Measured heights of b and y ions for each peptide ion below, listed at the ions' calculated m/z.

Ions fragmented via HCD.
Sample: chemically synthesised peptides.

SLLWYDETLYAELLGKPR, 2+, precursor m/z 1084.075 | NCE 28
<peaks>
{175.12, 5} [y1]
{201.12, 42} [b2]
{272.17, 60} [y2]
{314.21, 69} [b3]
{400.27, 13} [y3]
{457.29, 51} [y4]
{500.29, 43} [b4]
{570.37, 24} [y5]
{663.35, 20} [b5]
{683.46, 25} [y6]
{695.39, 5} [y12++]
{752.90, 8} [y13++]
{778.38, 7} [b6]
{812.50, 31} [y7]
{834.44, 30} [y14++]
{883.54, 64} [y8]
{907.42, 8} [b7]
{927.48, 95} [y15++]
{984.02, 49} [y16++]
{1008.47, 10} [b8]
{1040.56, 4} [y17++]
{1046.60, 100} [y9]
{1121.55, 9} [b9]
{1159.68, 48} [y10]
{1260.73, 54} [y11]
{1284.61, 10} [b10]
{1355.65, 3} [b11]
{1389.77, 43} [y12]
{1484.69, 4} [b12]
{1504.80, 94} [y13]
{1597.78, 3} [b13]
{1667.86, 97} [y14]
{1853.94, 20} [y15]
{1967.03, 2} [y16]
</peaks>

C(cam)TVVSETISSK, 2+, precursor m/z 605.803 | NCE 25
<peaks>
{147.11, 4} [y1]
{234.14, 5} [y2]
{262.09, 57} [b2]
{321.18, 18} [y3]
{361.15, 53} [b3]
{425.73, 1} [y8++]
{434.26, 6} [y4]
{460.22, 20} [b4]
{475.26, 2} [y9++]
{525.79, 1} [y10++]
{535.31, 10} [y5]
{547.25, 3} [b5]
{664.35, 13} [y6]
{676.30, 1} [b6]
{751.38, 98} [y7]
{777.34, 1} [b7]
{850.45, 100} [y8]
{890.43, 1} [b8]
{949.52, 80} [y9]
{1050.57, 9} [y10]
</peaks>

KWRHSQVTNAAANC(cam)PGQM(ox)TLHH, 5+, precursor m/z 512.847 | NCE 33
<peaks>
{136.08, 6} [y3+++]
{156.08, 91} [y1]
{158.09, 5} [b2++]
{293.14, 11} [y2]
{304.67, 1} [b4++]
{308.17, 1} [b7+++]
{312.82, 2} [y8+++]
{327.66, 1} [y5++]
{341.85, 2} [b8+++]
{379.87, 3} [b9+++]
{391.68, 2} [y6++]
{403.55, 3} [b10+++]
{406.22, 5} [y3]
{412.22, 8} [b6++]
{420.20, 8} [y7++]
{461.75, 17} [b7++]
{468.72, 58} [y8++]
{507.27, 10} [y4]
{512.28, 17} [b8++]
{548.74, 19} [y9++]
{569.30, 95} [b9++]
{604.82, 100} [b10++]
{640.34, 41} [b11++]
{654.30, 9} [y5]
{675.85, 15} [b12++]
{732.88, 7} [b13++]
{782.36, 6} [y6]
{839.38, 8} [y7]
{936.44, 24} [y8]
</peaks>

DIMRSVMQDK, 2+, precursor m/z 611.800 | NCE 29
<peaks>
{147.11, 100} [y1]
{229.12, 8} [b2]
{262.14, 24} [y2]
{390.20, 4} [y3]
{521.24, 6} [y4]
{554.29, 33} [y9++]
{702.36, 22} [b6]
{833.40, 37} [b7]
{961.46, 20} [b8]
{994.48, 6} [y8]
{1076.49, 72} [b9]
</peaks>

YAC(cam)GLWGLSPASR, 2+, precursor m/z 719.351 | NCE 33
<peaks>
{175.12, 5} [y1]
{235.11, 8} [b2]
{262.15, 2} [y2]
{395.14, 9} [b3]
{430.24, 23} [y4]
{437.23, 1} [y8++]
{452.16, 7} [b4]
{517.27, 31} [y5]
{565.24, 4} [b5]
{602.30, 1} [y11++]
{630.36, 13} [y6]
{687.38, 93} [y7]
{751.32, 4} [b6]
{808.34, 2} [b7]
{873.46, 100} [y8]
{921.43, 1} [b8]
{986.54, 12} [y9]
{1043.56, 33} [y10]
{1203.59, 14} [y11]
{1274.63, 3} [y12]
</peaks>

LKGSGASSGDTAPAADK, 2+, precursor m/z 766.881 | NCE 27
<peaks>
{147.11, 17} [y1]
{242.19, 47} [b2]
{262.14, 23} [y2]
{299.21, 5} [b3]
{333.18, 16} [y3]
{386.24, 7} [b4]
{404.21, 5} [y4]
{443.26, 4} [b5]
{501.27, 88} [y5]
{514.30, 18} [b6]
{572.30, 13} [y6]
{600.80, 2} [b14++]
{601.33, 10} [b7]
{636.31, 2} [b15++]
{646.29, 10} [y15++]
{673.35, 27} [y7]
{688.36, 7} [b8]
{693.83, 9} [b16++]
{710.34, 64} [y16++]
{745.38, 4} [b9]
{788.38, 6} [y8]
{845.40, 18} [y9]
{860.41, 18} [b10]
{932.43, 24} [y10]
{961.46, 6} [b11]
{1019.46, 40} [y11]
{1032.50, 47} [b12]
{1090.50, 12} [y12]
{1129.55, 2} [b13]
{1147.52, 20} [y13]
{1200.59, 10} [b14]
{1234.55, 14} [y14]
{1271.62, 12} [b15]
{1291.58, 100} [y15]
{1386.65, 12} [b16]
</peaks>

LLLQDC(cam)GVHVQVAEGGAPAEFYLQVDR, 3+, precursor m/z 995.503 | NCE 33
<peaks>
{175.12, 30} [y1]
{227.18, 59} [b2]
{290.15, 8} [y2]
{340.26, 7} [b3]
{517.27, 15} [y4]
{619.31, 25} [y10++]
{630.36, 20} [y5]
{632.33, 11} [b11++]
{793.42, 23} [y6]
{940.49, 34} [y7]
{1036.52, 11} [b9]
{1069.53, 23} [y8]
{1135.59, 10} [b10]
{1140.57, 20} [y9]
{1237.62, 100} [y10]
{1308.66, 11} [y11]
{1365.68, 11} [y12]
{1379.67, 11} [y25++]
{1422.70, 17} [y13]
{1551.74, 13} [y14]
{1622.78, 14} [y15]
</peaks>

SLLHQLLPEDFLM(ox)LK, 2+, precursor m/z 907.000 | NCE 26
<peaks>
{147.11, 3} [y1]
{201.12, 3} [b2]
{260.20, 6} [y2]
{314.21, 1} [b3]
{407.23, 7} [y3]
{451.27, 30} [b4]
{520.32, 4} [y4]
{579.32, 41} [b5]
{647.35, 2} [b11++]
{667.38, 15} [y5]
{692.41, 52} [b6]
{703.89, 3} [b12++]
{750.40, 58} [y12++]
{777.41, 6} [b13++]
{782.41, 4} [y6]
{805.49, 90} [b7]
{806.94, 20} [y13++]
{833.95, 3} [b14++]
{863.48, 1} [y14++]
{902.55, 1} [b8]
{911.45, 1} [y7]
{1008.51, 100} [y8]
{1031.59, 2} [b9]
{1121.59, 37} [y9]
{1146.62, 10} [b10]
{1234.68, 27} [y10]
{1293.68, 2} [b11]
{1362.73, 16} [y11]
{1406.77, 2} [b12]
{1499.79, 2} [y12]
{1553.80, 2} [b13]
</peaks>

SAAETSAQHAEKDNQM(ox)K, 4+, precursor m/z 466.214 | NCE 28
<peaks>
{147.11, 4} [y1]
{159.08, 57} [b2]
{230.11, 8} [b3]
{294.15, 1} [y2]
{359.16, 1} [b4]
{390.19, 3} [y6++]
{422.21, 2} [y3]
{439.21, 4} [y11+++]
{454.71, 2} [y7++]
{468.22, 12} [y12+++]
{490.23, 8} [y8++]
{501.90, 29} [y13+++]
{536.25, 7} [y4]
{544.91, 4} [y14+++]
{558.76, 15} [y9++]
{568.59, 15} [y15+++]
{606.29, 1} [b12++]
{622.79, 6} [y10++]
{651.28, 6} [y5]
{658.31, 22} [y11++]
{701.82, 43} [y12++]
{752.35, 100} [y13++]
{779.37, 2} [y6]
{816.87, 10} [y14++]
{908.41, 3} [y7]
{979.45, 5} [y8]
</peaks>

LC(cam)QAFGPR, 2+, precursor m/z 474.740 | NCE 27
<peaks>
{175.12, 1} [y1]
{238.63, 1} [y4++]
{272.17, 4} [y2]
{274.12, 36} [b2]
{329.19, 20} [y3]
{338.18, 1} [y6++]
{402.18, 6} [b3]
{418.20, 33} [y7++]
{473.22, 5} [b4]
{476.26, 23} [y4]
{547.30, 38} [y5]
{620.29, 1} [b5]
{675.36, 100} [y6]
{677.31, 1} [b6]
{835.39, 23} [y7]
</peaks>

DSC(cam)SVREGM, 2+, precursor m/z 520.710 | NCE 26
<peaks>
{150.06, 14} [y1]
{203.07, 19} [b2]
{207.08, 9} [y2]
{336.12, 3} [y3]
{363.10, 10} [b3]
{419.68, 64} [y7++]
{446.18, 3} [b8++]
{450.13, 4} [b4]
{463.20, 10} [y8++]
{492.22, 39} [y4]
{591.29, 32} [y5]
{678.32, 100} [y6]
{705.30, 14} [b6]
{834.34, 10} [b7]
{838.35, 52} [y7]
{891.36, 14} [b8]
</peaks>

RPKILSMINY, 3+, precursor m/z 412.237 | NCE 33
<peaks>
{182.08, 100} [y1]
{248.17, 3} [b4++]
{254.16, 24} [b2]
{296.12, 7} [y2]
{304.72, 5} [b5++]
{348.23, 26} [b6++]
{382.26, 19} [b3]
{413.75, 31} [b7++]
{495.34, 24} [b4]
{527.32, 9} [b9++]
{608.42, 22} [b5]
{826.50, 74} [b7]
{939.58, 8} [b8]
</peaks>